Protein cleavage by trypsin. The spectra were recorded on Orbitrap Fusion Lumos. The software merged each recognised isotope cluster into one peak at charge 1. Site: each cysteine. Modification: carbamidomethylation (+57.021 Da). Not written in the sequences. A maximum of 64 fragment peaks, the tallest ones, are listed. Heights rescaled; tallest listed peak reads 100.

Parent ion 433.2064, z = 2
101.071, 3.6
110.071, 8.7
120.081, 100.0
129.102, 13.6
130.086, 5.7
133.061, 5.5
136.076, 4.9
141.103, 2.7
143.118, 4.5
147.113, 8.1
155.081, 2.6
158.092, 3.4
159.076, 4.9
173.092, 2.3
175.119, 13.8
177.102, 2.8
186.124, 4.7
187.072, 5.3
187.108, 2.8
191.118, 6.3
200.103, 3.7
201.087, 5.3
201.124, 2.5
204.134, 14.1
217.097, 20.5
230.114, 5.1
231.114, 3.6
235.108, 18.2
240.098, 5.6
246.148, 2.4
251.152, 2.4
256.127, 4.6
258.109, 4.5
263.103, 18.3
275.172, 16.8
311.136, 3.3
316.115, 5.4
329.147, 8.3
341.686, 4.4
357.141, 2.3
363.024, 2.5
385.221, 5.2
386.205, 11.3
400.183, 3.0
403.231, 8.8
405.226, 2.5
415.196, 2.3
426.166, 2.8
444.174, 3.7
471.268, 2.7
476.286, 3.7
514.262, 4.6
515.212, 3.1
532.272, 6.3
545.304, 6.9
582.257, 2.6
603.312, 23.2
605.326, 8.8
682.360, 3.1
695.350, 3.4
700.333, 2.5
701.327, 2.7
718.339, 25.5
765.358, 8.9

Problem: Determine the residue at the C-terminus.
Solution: Lysine (K)

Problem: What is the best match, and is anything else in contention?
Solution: FDAEQAGK
Posterior probability: 0.99
Competing matches: none

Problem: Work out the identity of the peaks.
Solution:
imm(Q) 101.071
imm(F) 120.081
y1-18 129.102
y1-17 130.086
y1 147.113
internal-DA-28 159.076
internal-AE-28 173.092
y2-18 186.124
internal-DA 187.072
y2-17 187.108
internal-QA 200.103
internal-AE 201.087
y2 204.134
internal-EQ-28 230.114
a2 235.108
internal-EQ-18 240.098
internal-EQ 258.109
b2 263.103
y3 275.172
internal-AEQ-18 311.136
internal-DAE 316.115
internal-AEQ 329.147
y4-18 385.221
y4-17 386.205
internal-AEQA 400.183
y4 403.231
internal-DAEQ 444.174
y5-18 514.262
y5 532.272
y6 603.312
y7-18 700.333
y7 718.339

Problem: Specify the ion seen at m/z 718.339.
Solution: What appears at m/z 718.339 is y7, namely the last 7 residues (DAEQAGK), charge 1+.

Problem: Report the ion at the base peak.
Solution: m/z 120.081: imm(F), the immonium ion of phenylalanine.

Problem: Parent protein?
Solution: ATP-dependent RNA helicase DDX24 (Ddx24, Q9ESV0), residues 361 to 368.